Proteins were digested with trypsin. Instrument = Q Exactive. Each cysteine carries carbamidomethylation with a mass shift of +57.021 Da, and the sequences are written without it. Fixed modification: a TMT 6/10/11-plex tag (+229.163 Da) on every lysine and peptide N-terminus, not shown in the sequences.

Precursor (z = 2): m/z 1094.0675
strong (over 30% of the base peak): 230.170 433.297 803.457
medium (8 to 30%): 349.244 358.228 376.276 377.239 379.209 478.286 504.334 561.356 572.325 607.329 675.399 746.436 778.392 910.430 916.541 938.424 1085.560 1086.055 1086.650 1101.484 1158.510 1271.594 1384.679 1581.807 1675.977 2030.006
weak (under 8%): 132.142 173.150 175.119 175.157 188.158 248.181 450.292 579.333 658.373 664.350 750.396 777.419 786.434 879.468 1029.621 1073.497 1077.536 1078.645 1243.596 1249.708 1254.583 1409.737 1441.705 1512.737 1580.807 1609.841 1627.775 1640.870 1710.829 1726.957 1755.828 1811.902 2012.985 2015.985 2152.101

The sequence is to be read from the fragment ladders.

Charge 2+ and m/z 1094.0675 put the neutral mass of the precursor at 2186.120 Da.

y series from the C-terminal end, starting value H2O + H+ (19.018):
y1 376.276: +357.258 = K(+229.16)
y2 433.297: +57.021 = G
y3 504.334: +71.037 = A
y4 561.356: +57.022 = G
y5 675.399: +114.043 = N
y6 746.436: +71.037 = A
y7 803.457: +57.021 = G
y8 916.541: +113.084 = L/I
y9 1029.621: +113.080 = L/I
y10 1086.650: +57.029 = G
y11 1249.708: +163.058 = Y
y12 1409.737: +160.029 = C(+57.02)
y14 1580.807: +171.070 = a gap (could be G + N, in either order)
From the final y ion to the full peptide (MH+): 606.32 = a stretch that the mass alone does not identify

Stepping through the b ions from the N-terminus, beginning from a proton (1.007):
b1 377.239: +376.232 = F with the terminal +229.16
b2 478.286: +101.047 = T
b3 607.329: +129.043 = E
b4 664.350: +57.021 = G
b5 778.392: +114.042 = N
b6 938.424: +160.032 = C(+57.02)
b7 1101.484: +163.060 = Y
b8 1158.510: +57.026 = G
b9 1271.594: +113.084 = L/I
b10 1384.679: +113.085 = L/I
b11 1441.705: +57.026 = G
b12 1512.737: +71.032 = A

With a calculated mass of 2186.120 Da, FTEGNCYGLIGANGAGK is the matched peptide. The steps do not tell L from I, so the letters chosen there are not shown by the ladders.

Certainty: 99%
Identified fragments: tag ion (230.170), y7 (803.457), y2 (433.297), b1 (377.239), precursor-NH3++ iso1 (1086.055), y4 (561.356), b3 (607.329), y1 (376.276), b8 (1158.510), y8 (916.541), y5 (675.399), b9 (1271.594), a1 (349.244), b2 (478.286), b10 (1384.679), b5 (778.392), y10 (1086.650), b6 (938.424), y3 (504.334), precursor-NH3++ (1085.560), a6 (910.430), y6 (746.436), b7 (1101.484), a9 (1243.596), b4 (664.350), a3 (579.333), a7 (1073.497), y9 (1029.621), a5 (750.396), a2 (450.292), b11 (1441.705), y11 (1249.708), y14 (1580.807), y12 (1409.737), y7-NH3 (786.434), b12 (1512.737), y5-NH3 (658.373)